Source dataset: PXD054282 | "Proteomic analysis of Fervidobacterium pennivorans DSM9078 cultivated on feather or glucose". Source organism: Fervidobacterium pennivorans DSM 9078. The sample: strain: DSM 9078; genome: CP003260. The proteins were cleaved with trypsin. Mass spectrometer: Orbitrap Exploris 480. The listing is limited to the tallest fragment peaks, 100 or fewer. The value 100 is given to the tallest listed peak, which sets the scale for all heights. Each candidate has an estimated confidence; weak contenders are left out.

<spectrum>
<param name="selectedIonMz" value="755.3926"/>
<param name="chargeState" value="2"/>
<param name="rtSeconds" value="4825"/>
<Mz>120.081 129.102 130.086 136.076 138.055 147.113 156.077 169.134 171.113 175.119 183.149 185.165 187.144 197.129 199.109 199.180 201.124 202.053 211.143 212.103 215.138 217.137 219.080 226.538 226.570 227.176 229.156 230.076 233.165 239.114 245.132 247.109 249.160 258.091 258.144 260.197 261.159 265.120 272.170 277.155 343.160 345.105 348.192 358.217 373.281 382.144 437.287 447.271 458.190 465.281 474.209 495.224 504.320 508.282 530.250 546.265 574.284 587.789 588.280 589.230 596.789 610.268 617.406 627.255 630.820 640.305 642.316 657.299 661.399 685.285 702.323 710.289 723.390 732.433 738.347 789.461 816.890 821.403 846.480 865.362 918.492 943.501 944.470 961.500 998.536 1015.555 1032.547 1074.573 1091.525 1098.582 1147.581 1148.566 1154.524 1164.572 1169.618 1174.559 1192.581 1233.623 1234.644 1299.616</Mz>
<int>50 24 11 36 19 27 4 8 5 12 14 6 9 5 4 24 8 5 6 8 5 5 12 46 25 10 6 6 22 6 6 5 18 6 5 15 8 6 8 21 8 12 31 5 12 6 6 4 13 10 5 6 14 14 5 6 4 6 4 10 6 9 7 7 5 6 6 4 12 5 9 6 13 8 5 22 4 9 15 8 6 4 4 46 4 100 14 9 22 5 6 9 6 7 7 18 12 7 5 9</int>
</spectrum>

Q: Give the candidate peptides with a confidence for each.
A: LYAM[+15.9949]PEGAPYILR
Probability: 0.99

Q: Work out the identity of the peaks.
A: 136.076 = immonium Y | 175.119 = y1 | 249.160 = a2 | 277.155 = b2 | 348.192 = b3 | 358.217 = y6-17^2 | 382.144 = int(YAM[+15.9949]) | 495.224 = b4 | 508.282 = y9^2 | 661.399 = y5 | 723.390 = parent-64^2 | 732.433 = y6 | 789.461 = y7 | 918.492 = y8 | 998.536 = y9-17 | 1015.555 = y9 | 1233.623 = y11